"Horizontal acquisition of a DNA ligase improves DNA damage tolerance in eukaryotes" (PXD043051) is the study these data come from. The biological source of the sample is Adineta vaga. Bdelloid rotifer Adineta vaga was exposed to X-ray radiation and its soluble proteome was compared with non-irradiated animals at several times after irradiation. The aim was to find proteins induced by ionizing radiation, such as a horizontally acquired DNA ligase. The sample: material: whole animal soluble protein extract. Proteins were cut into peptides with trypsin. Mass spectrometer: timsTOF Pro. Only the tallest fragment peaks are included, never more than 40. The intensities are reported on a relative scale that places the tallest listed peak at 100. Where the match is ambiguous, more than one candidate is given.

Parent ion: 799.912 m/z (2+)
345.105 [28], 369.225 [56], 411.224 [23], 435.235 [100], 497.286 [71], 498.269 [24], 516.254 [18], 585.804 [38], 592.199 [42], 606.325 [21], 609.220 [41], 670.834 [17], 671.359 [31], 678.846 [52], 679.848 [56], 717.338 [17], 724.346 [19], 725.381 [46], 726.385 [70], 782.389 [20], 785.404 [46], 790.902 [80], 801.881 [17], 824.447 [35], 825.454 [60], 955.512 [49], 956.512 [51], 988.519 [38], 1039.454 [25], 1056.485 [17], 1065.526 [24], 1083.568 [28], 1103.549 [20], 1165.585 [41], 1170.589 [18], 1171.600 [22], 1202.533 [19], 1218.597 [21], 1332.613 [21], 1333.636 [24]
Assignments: y3 (435.24), y5 (671.36), y6 (785.40), y8 (955.51), y9 (1083.57), y10 (1170.59), y10^2 (585.80), y11^2 (678.85), y12-H2O^2 (726.39), p-H2O^2 (790.90), y8 M+1 (956.51), y10 M+1 (1171.60)
Possible identities:
* EIWSQGINHVPYR (confidence 0.99)
Order not shown by the fragments: E1-I2, G6-I7, H9-V10, P11-R13